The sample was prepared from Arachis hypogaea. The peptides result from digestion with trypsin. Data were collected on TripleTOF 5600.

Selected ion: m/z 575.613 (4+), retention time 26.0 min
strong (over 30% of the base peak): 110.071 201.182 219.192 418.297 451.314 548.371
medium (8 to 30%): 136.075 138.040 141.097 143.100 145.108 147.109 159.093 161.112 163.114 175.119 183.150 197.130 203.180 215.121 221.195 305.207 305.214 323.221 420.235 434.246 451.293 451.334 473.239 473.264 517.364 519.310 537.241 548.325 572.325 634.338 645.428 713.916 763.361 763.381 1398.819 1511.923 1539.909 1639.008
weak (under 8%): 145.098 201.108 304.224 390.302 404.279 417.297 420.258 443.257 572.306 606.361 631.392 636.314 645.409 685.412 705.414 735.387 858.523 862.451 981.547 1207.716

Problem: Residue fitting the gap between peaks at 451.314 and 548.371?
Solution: The residue mass of proline (P) is 97.053, which matches the gap of 97.057.

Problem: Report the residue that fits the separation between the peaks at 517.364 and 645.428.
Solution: Difference 128.064, in line with glutamine (Q) (residue mass 128.059).

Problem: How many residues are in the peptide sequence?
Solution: A total of 15 residues.

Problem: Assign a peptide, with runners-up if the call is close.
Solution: (+304.21)-IVQIEARPNTLVLPK(+304.21)
ID confidence: 99%
Also possible: -

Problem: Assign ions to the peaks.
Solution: 451.314 -> y1, 548.371 -> y2, 418.297 -> b1, 517.364 -> b2, 645.428 -> b3, 713.916 -> b10(2+), 1539.909 -> b11, 1639.008 -> b12, 705.414 -> b10-NH3(2+), 390.302 -> a1, 1511.923 -> a11, 305.214 -> tag ion
Likely co-fragmented peptide: (+304.21)-DVDEVLLVGGM(+15.99)TR, 3+, precursor 575.31. Ions: 175.119 -> y1, 519.310 -> b2, 537.241 -> y5, 634.338 -> b3, 636.314 -> y6, 763.381 -> b4